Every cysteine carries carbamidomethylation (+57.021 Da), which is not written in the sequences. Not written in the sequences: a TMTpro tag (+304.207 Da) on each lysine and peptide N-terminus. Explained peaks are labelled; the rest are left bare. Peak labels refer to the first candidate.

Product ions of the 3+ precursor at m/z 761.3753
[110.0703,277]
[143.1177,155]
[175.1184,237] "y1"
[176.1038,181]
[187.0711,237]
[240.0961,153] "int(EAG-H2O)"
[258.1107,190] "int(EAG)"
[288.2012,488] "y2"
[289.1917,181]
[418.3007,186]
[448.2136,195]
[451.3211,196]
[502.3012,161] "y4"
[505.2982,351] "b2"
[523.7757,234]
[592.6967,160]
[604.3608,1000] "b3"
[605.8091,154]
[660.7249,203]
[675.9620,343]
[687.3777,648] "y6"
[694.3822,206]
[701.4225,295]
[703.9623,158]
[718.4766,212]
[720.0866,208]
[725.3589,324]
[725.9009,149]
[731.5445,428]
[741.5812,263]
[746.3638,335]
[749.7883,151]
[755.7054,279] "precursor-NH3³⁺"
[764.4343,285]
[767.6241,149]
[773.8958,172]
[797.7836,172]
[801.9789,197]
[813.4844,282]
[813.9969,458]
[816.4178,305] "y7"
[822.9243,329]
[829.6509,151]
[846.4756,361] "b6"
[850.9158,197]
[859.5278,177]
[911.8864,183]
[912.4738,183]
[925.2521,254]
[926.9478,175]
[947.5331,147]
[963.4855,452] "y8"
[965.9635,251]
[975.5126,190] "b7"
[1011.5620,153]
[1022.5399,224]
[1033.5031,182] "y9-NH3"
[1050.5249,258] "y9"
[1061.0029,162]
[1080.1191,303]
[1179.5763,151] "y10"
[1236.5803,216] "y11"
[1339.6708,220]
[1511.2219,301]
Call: EAVGGQEAGESFEGQVDLR
Assignment confidence: near certain, 99%
Calculated mass: 2281.1147 Da
Precursor error: -4.7 ppm
Intensity explained: 35%
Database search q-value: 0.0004
Source protein: Apolipoprotein B receptor (APOBR, Q0VD83)
Precursor neutral mass: 2281.104 Da

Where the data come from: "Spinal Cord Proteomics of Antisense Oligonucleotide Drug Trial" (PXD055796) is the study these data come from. Sample from Homo sapiens. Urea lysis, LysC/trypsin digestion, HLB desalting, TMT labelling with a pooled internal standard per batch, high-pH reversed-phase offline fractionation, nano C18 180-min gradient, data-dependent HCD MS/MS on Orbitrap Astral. Sample conditions: run type: fraction series; material: spinal cord tissue; extract: high-pH reversed-phase peptide fraction; fraction: 23. Protease used: trypsin. For these measurements the instrument was Orbitrap Astral and fragmentation was done by HCD.